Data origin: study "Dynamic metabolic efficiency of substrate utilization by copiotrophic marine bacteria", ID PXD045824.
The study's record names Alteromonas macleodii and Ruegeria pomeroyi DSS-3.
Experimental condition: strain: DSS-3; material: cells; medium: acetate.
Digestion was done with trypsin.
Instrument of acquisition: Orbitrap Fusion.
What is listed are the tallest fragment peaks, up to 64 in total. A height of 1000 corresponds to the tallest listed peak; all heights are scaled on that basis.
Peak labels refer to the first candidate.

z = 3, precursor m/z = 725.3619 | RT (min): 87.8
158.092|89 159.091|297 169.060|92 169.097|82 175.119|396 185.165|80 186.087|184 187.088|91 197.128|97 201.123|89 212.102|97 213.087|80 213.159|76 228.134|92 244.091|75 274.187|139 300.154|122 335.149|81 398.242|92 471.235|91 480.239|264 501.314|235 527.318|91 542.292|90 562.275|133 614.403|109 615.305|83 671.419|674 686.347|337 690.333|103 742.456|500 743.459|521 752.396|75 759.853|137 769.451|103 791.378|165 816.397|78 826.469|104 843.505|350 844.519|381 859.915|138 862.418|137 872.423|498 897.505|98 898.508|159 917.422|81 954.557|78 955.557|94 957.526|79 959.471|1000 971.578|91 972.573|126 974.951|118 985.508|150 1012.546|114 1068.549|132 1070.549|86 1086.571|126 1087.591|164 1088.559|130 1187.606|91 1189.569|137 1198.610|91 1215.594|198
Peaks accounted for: 158.092 y1-NH3, 159.091 imm W, 175.119 y1, 335.149 y2, 471.235 y8-H2O++, 480.239 y8++, 562.275 y4, 615.305 b5, 686.347 b6, 690.333 y5, 791.378 y6, 862.418 y7, 872.423 b7, 959.471 y8, 985.508 b8, 1068.549 b9-H2O, 1187.606 a10, 1189.569 y10, 1215.594 b10
Proposed sequence: TRIDEAWLTEPATQQVC(+57.02)R
Probability correct: 0.99
Mods: carbamidomethylation on C17
Chemical formula: C92H148N28O31S
Theoretical neutral mass: 2173.0586 Da
Precursor mass error: +2.4 ppm
Backbone bonds with an ion: 11 of 17
From protein: PolyA polymerase family protein (SPO0026, Q5LWH5)
Residues: 2-19
Organism: Ruegeria pomeroyi
Stretches of unproven order: T1-E5, T9-E10, Q15-V16